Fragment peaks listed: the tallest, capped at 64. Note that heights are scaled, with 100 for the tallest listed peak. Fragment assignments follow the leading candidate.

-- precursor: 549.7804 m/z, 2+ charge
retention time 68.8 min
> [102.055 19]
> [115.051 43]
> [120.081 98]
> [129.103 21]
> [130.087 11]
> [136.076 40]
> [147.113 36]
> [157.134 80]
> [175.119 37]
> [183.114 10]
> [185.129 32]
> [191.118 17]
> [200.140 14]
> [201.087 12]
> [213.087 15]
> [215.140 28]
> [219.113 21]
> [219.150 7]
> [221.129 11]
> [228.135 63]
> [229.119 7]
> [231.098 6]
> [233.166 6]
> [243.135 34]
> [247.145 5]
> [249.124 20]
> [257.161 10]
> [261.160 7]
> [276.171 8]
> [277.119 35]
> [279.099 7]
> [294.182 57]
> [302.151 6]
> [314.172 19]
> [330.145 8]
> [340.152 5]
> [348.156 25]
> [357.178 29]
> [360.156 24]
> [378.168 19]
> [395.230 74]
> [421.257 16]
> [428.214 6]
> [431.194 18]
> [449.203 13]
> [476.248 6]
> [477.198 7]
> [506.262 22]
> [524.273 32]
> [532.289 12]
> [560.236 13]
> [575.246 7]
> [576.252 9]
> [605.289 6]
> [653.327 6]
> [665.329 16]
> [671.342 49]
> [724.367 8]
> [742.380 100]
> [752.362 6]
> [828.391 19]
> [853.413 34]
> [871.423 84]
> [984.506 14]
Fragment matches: 147.113: y1 +K; 294.182: y2 +F; 395.230: y3 +T; 524.273: y4 +E; 671.342: y5 +F; 742.380: y6 +A; 871.423: y7 +E; 984.506: y8 +L; 115.051: b1 +[+43.0058]-A; 228.135: b2 +L; 357.178: b3 +E; 428.214: b4 +A; 129.103: y1-H2O; 130.087: y1-NH3; 276.171: y2-H2O; 506.262: y4-H2O; 653.327: y5-H2O; 724.367: y6-H2O; 853.413: y7-H2O; 200.140: a2; 191.118: int(AF-CO); 201.087: int(EA); 215.140: int(LE-CO); 219.113: int(AF); 221.129: int(TF-CO); 231.098: int(ET); 243.135: int(LE); 249.124: int(TF); 277.119: int(FE); 314.172: int(LEA); 330.145: int(EAF-H2O); 348.156: int(EAF); 360.156: int(FET-H2O); 378.168: int(FET); 449.203: int(AFET); 477.198: int(EAFE); 102.055: imm E; 120.081: imm F
Sequence: [+43.0058]-ALEAFETFK (high)
Modifications: carbamylation on the N-terminus
Intensity explained: 74%
Cleavages seen: 8 of 8
Source protein: Sorbitol dehydrogenase (SORD, Q00796)
Organism: Homo sapiens
Precursor neutral mass: 1097.546 Da
Order not shown by the fragments: none
Probably mixed in: PDYGAAVAFFEETAR, charge 3, m/z 548.60; its peaks: 175.119: y1; 213.087: b2; 476.248: y4; 575.246: b6; 605.289: y5; 752.362: y6

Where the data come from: This one is from Homo sapiens. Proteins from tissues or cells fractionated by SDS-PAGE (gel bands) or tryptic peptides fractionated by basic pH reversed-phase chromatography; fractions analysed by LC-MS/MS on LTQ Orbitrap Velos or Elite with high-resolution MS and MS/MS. The sample: clinical group: histologically normal; time: adult; material: kidney; extract: basic reversed-phase peptide fractionation; method: basic reversed-phase fractionation, LTQ Orbitrap Velos; fraction: 21. Digested with trypsin. Which fragmentation method? HCD.